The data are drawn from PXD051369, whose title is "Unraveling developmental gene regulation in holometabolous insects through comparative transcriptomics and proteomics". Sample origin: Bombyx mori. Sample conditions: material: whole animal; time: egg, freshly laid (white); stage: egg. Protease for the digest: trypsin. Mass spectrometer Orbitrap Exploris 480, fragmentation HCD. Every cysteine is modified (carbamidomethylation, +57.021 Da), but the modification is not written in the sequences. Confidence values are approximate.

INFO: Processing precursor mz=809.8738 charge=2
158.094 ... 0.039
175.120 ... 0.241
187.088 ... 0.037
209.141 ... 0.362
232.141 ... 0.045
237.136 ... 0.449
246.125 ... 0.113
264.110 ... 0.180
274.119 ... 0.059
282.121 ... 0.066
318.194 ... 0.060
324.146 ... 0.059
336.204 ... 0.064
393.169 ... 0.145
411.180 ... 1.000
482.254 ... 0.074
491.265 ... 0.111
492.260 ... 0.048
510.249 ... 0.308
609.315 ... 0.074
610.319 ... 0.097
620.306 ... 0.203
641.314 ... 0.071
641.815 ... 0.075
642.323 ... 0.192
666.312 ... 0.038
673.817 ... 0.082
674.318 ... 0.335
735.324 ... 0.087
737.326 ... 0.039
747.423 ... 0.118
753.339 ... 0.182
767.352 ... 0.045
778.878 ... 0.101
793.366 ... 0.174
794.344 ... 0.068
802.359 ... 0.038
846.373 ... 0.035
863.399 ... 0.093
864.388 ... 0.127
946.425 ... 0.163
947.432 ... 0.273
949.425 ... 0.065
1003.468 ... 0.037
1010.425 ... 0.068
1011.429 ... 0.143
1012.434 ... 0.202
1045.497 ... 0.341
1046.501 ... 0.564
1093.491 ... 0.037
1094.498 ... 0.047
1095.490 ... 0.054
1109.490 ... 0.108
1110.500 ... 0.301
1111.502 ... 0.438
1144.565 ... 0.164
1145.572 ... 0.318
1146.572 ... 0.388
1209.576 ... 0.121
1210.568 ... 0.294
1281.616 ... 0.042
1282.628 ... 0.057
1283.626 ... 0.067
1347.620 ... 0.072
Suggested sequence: SWHVVM[Oxidation]QDESTQR
Estimated probability: 0.99
PTMs: oxidation on M6
Backbone bonds with an ion: 9 of 12
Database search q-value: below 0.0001
Annotated peaks:
ion	m/z
y1	175.12
y4	491.27
y5	620.31
y6	735.32
y7	863.40
y8	1010.43
y9	1109.49
b2	274.12
b3	411.18
b4	510.25
b5	609.32
y1-NH3	158.09
y7-NH3	846.37
y8-CH4SO	946.43
y9-CH4SO	1045.50
y10-CH4SO	1144.57
b3-H2O	393.17
a2	246.13
a4	482.25
internal-HVV	336.20